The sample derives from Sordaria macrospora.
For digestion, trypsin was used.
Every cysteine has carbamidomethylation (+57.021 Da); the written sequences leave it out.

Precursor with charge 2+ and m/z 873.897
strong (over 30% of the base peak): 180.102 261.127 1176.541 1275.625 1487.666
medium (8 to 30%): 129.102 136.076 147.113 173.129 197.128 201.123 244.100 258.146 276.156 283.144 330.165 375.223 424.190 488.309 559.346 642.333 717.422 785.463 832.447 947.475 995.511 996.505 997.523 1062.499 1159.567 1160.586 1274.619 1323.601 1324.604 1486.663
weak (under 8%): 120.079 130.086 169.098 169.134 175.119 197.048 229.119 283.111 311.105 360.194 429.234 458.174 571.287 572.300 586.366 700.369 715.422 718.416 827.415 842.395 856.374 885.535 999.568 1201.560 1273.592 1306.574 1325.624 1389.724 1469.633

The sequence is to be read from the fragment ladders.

Taking the precursor at m/z 873.897 with its charge of 2+, we get a neutral mass of 1745.779 Da.

In the y series, reading runs from the C-terminus and begins at water plus a proton (19.018):
y1 147.113: +128.095 = K
y2 276.156: +129.043 = E
y3 375.223: +99.067 = V
y4 488.309: +113.086 = L/I
y5 559.346: +71.037 = A
y7 717.422: +158.076 = possibly A + S, or G + T (order not shown)
y8 832.447: +115.025 = D
y9 947.475: +115.028 = D
y10 1062.499: +115.024 = D
y11 1176.541: +114.042 = N
y12 1323.601: +147.060 = F
y13 1486.663: +163.062 = Y
End of the y ladder to MH+: 260.12 = possibly L/I + M(+15.99), or P + Y (order not shown)

b series read N-terminus first; origin at a proton (1.007):
b2 261.127: +260.120 = possibly L/I + M(+15.99), or P + Y (order not shown)
b3 424.190: +163.063 = Y

Reading, N- to C-terminus: {260.120}YFNDDD{158.076}ALVEK (unresolved stretches are given as masses). Any L could be I.

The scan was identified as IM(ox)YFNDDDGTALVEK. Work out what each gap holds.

The gap of 260.120 is IM(ox), calculated 260.119.
The gap of 158.076 is GT, calculated 158.069.
Whole peptide: calculated 1745.782 Da, measured 1745.779.

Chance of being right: 99%
Assigned peaks:
imm F: 120.079
y1-H2O: 129.102
y1-NH3: 130.086
imm Y: 136.076
y1: 147.113
b2-CH4SO: 197.128
int(VE-CO): 201.123
int(VE): 229.119
y2-H2O: 258.146
b2: 261.127
y2: 276.156
int(M(ox)Y-CO): 283.111
int(M(ox)Y): 311.105
b3-CH4SO: 360.194
y3: 375.223
b3: 424.190
int(M(ox)YF): 458.174
y4: 488.309
y5: 559.346
y7: 717.422
y8: 832.447
y9: 947.475
y10: 1062.499
y11: 1176.541
y12-NH3: 1306.574
y12: 1323.601
y12 iso1: 1324.604
y13-NH3: 1469.633
y13: 1486.663